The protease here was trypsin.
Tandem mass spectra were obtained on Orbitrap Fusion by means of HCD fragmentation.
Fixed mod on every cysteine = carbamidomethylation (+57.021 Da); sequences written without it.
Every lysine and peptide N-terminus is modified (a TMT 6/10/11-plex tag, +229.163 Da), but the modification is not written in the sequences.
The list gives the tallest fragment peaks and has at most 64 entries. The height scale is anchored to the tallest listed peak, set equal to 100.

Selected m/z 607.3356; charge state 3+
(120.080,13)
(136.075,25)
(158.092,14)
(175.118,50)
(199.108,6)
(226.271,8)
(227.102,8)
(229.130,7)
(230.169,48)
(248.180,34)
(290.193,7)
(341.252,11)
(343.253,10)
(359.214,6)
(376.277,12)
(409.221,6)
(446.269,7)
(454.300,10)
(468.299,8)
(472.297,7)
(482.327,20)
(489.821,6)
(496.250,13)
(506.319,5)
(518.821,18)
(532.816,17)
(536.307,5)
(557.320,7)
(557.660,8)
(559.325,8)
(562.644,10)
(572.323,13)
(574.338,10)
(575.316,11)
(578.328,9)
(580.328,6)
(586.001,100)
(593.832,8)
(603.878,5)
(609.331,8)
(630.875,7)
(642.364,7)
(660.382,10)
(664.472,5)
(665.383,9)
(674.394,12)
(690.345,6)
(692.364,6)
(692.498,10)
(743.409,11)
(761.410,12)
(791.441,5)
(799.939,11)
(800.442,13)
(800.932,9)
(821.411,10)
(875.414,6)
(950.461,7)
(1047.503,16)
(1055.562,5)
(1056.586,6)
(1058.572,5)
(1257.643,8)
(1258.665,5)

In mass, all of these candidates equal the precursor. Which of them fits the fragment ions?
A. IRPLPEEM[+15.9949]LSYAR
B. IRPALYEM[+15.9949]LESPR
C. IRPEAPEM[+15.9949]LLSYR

A, IRPLPEEM[+15.9949]LSYAR. In terms of matched b and y ions, the counts are 7 for A, 3 for B and 2 for C.

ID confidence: almost certain, 99%
Peak labels: imm(Y) = 136.08; y(1)-NH3 = 158.09; y(1) = 175.12; y(2)-NH3 = 229.13; cleaved tag = 230.17; b(3)-NH3++ = 290.19; b(1) = 343.25; y(3) = 409.22; b(6)++ = 468.30; b(2)-NH3 = 482.33; y(4) = 496.25; b(7)++ = 532.82; prec-CH4SO+++ = 586.00; y(5) = 609.33; y(7)-CH4SO = 821.41; y(8)-CH4SO = 950.46; y(9)-CH4SO = 1047.50; y(11)-CH4SO = 1257.64